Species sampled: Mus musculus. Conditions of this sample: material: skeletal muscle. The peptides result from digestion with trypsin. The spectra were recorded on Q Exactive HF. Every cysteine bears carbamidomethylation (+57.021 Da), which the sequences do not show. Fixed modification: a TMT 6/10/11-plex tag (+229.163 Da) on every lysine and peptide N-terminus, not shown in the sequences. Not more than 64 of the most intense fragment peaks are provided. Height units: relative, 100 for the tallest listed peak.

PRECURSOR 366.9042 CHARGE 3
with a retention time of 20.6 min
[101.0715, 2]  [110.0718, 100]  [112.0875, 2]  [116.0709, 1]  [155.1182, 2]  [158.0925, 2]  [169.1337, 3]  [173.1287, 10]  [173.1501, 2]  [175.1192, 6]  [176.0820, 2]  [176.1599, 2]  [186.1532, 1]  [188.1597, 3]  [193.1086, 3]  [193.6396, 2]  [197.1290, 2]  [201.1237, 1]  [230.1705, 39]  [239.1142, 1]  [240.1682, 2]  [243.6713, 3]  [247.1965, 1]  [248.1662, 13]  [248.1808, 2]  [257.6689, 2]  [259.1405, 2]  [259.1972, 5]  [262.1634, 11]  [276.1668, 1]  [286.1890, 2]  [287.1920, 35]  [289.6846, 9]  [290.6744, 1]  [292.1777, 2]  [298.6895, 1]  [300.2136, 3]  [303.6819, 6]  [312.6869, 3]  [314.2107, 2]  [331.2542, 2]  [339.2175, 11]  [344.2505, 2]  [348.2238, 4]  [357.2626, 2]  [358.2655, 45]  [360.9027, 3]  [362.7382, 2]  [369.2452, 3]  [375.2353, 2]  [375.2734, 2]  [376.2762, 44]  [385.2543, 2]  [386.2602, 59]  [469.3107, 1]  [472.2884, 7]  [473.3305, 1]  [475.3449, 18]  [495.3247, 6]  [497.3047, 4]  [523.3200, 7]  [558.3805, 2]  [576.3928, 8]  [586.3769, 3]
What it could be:
1. RQLPVTR (probable, 90%)
Modifications: only the fixed ones
Chemical formula: C45[13C]4H88N15[15N]O12
Monoisotopic mass: 1097.6872 Da
Precursor mass error: +3.2 ppm
Neutral mass: 1097.691 Da
Order taken from the database: none
Peak identities:
  175.1192 y1
  276.1668 y2
  375.2353 y3
  472.2884 y4
  193.6396 b1^2
  257.6689 b2^2
  314.2107 b3^2
  362.7382 b4^2
  158.0925 y1-NH3
  259.1405 y2-NH3
  497.3047 b2-NH3
  360.9027 prec-H2O^3
  101.0715 imm(Q)
  112.0875 imm(R-NH3)
  230.1705 tag ion